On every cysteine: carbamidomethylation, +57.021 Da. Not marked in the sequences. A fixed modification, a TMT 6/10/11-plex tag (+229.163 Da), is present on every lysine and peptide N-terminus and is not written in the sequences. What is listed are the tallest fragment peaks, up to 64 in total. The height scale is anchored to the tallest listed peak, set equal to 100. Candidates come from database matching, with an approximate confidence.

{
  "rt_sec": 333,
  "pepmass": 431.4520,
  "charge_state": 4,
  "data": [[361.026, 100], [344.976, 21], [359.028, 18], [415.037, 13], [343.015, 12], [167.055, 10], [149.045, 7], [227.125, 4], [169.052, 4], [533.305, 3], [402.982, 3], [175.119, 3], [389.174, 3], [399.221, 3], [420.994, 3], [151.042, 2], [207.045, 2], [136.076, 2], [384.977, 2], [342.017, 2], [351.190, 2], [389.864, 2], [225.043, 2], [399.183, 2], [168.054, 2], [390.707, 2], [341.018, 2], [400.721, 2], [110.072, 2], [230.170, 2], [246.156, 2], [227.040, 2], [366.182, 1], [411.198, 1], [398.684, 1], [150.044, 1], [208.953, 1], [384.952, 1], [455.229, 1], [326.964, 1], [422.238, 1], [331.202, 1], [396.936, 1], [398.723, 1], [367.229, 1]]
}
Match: HHYNQYM[Oxidation]EEAR
Confidence: 0.90
Mods: oxidation on M7
Chemical formula: C71[13C]4H108N21[15N]O23S
Matched intensity: 5%
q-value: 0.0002
Precursor neutral mass: 1721.779 Da
Peak annotations: imm(H) 110.072 | imm(Y) 136.076 | y1 175.119 | intact tag 230.170 | y2 246.156 | b1 367.229 | b5++ 455.229

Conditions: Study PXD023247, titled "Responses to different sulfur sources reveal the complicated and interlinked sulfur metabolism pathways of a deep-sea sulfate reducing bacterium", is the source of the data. Species of origin: Oceanidesulfovibrio marinus. The sample: run type: fraction series; strain: CS1; material: cells. Digestion was done with trypsin. Acquisition: HCD on Q Exactive Plus.